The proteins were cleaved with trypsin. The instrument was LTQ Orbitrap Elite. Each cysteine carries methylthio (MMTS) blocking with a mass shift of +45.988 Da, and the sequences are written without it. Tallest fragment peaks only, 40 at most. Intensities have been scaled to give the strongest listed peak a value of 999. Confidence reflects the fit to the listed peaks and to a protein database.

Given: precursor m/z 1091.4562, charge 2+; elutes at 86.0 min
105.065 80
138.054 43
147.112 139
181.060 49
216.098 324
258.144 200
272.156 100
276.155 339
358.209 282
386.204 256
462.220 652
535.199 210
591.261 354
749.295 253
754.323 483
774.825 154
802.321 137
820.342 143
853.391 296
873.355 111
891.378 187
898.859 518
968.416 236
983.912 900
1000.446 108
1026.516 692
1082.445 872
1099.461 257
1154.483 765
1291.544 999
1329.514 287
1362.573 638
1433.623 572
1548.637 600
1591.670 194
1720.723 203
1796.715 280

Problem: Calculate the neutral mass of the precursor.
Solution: The calculation (m/z − 1.00728) × 2 returns 2180.898 Da.

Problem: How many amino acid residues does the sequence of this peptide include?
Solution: 20 amino acid residues.

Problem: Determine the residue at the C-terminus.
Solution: Lysine, i.e. K.

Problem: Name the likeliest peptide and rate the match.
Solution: SQGLCVDAAHADDVYEGEEK
Posterior probability: 0.99

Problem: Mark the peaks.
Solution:
y(1)+	147.112
y(2)+	276.155
y(4)+	462.220
y(5)+	591.261
y(6)+	754.323
y(7)+	853.391
y(8)+	968.416
y(10)+	1154.483
y(11)+	1291.544
y(12)+	1362.573
y(13)+	1433.623
y(14)+	1548.637
y(14)++	774.825
y(16)+	1796.715
y(16)++	898.859
y(18)++	983.912
b(2)+	216.098
b(4)+	386.204
b(5)+	535.199
b(7)+	749.295
b(8)+	820.342
b(9)+	891.378
b(11)+	1099.461
b(13)+	1329.514
b(15)+	1591.670
y(2)-H2O+	258.144
b(8)-H2O+	802.321
b(9)-H2O+	873.355
a(4)+	358.209
p-H2O++	1082.445

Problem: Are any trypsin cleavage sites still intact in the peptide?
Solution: No.

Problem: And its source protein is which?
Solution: Venom allergen/ancylostoma secreted protein-like 3 isoform 1 (G4XWX0), residues 210 to 229.